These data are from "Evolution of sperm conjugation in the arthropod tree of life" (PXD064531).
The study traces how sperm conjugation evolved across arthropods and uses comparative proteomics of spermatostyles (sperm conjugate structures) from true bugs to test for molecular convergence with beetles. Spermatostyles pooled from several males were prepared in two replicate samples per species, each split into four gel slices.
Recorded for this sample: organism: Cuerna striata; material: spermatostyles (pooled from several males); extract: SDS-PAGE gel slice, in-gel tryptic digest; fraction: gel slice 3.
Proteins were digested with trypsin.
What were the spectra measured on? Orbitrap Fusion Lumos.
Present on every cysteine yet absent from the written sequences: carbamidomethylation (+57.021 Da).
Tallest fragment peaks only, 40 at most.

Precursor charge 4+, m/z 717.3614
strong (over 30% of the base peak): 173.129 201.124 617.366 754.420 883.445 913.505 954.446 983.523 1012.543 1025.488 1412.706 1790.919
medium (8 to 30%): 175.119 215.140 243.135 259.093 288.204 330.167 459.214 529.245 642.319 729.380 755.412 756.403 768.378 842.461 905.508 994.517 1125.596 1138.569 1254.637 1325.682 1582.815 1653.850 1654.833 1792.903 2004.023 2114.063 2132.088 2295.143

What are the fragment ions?
m/z 175.119: y1 +R
m/z 288.204: y2 +I
m/z 617.366: y5 +SLE
m/z 754.420: y6 +H
m/z 1125.596: y9 +IEE
m/z 1254.637: y10 +E
m/z 1325.682: y11 +A
m/z 1412.706: y12 +S
m/z 1582.815: y14 +AV
m/z 1653.850: y15 +A
m/z 1790.919: y16 +H
m/z 2004.023: y18 +NV
m/z 2132.088: y19 +Q
m/z 2295.143: y20 +Y
m/z 201.124: b2 +SL
m/z 330.167: b3 +E
m/z 459.214: b4 +E
m/z 2114.063: y19-H2O
m/z 173.129: a2
m/z 215.140: int(LE-CO)
m/z 243.135: int(LE)
m/z 259.093: int(EE)

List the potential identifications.
* SLEEIYQNVHAAVSAEIEEHSLEIR | confident, 99%

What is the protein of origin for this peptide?
Pyruvate kinase (g.37661, A0A1B6GVH8, Cuerna arida), residues 349 to 373; the same sequence is also encoded elsewhere (other genes: 2).

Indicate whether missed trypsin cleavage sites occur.
The peptide contains none.

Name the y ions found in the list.
y1, y2, y5, y6, y9, y10, y11, y12, y14, y15, y16, y18, y19 and y20.